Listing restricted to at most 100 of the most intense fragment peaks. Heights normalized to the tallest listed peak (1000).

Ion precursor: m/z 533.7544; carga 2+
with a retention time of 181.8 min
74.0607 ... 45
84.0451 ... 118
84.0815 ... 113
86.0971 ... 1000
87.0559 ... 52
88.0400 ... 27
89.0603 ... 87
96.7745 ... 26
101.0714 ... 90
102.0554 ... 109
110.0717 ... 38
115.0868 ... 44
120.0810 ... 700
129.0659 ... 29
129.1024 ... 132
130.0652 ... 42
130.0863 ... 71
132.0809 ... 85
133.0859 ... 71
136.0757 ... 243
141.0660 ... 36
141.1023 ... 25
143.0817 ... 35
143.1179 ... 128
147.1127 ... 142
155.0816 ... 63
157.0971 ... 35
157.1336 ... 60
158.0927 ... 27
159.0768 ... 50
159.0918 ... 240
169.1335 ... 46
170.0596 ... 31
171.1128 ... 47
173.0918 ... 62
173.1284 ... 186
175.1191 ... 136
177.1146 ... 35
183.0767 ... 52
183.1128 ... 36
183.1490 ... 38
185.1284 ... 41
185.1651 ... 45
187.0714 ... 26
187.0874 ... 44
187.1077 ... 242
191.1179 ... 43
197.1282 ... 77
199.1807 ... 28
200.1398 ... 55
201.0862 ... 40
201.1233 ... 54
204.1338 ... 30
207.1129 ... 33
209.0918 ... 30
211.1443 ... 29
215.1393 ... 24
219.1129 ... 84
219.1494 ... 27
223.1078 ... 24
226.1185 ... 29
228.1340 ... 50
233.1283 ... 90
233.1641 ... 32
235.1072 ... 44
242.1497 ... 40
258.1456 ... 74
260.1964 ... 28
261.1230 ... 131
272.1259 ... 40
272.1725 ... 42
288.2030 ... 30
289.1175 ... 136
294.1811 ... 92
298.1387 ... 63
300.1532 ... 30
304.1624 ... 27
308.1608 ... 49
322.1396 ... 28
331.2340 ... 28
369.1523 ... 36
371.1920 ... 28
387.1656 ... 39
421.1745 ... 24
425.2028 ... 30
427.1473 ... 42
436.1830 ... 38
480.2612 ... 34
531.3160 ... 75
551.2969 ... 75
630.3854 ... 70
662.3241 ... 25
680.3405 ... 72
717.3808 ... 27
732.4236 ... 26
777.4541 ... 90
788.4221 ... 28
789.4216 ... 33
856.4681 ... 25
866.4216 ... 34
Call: EAWEAWFK, confident, 99%
Mods: none
Molecular formula: C53H67N11O13
Calculated mass: 1065.4920 Da
Bonds covered: 6 of 7
Order taken from the database: E1-A2
Annotated peaks:
* 84.0451 = immonium E-H2O
* 84.0815 = immonium K-NH3
* 102.0554 = a1
* 120.0810 = immonium F
* 129.1024 = y1-H2O
* 130.0863 = y1-NH3
* 147.1127 = y1
* 159.0918 = immonium W
* 173.0918 = a2
* 183.0767 = b2-H2O
* 201.0862 = b2
* 294.1811 = y2
* 369.1523 = b3-H2O
* 387.1656 = b3
* 425.2028 = y6-NH3²⁺
* 480.2612 = y3
* 551.2969 = y4
* 662.3241 = y5-H2O
* 680.3405 = y5
* 866.4216 = y6

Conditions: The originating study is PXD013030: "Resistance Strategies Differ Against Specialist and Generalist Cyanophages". Sample conditions: organism: Synechococcus; treatment: cyanophage infection. Enzymatic digestion was performed using trypsin. Acquisition details: instrument Q Exactive, fragmentation HCD.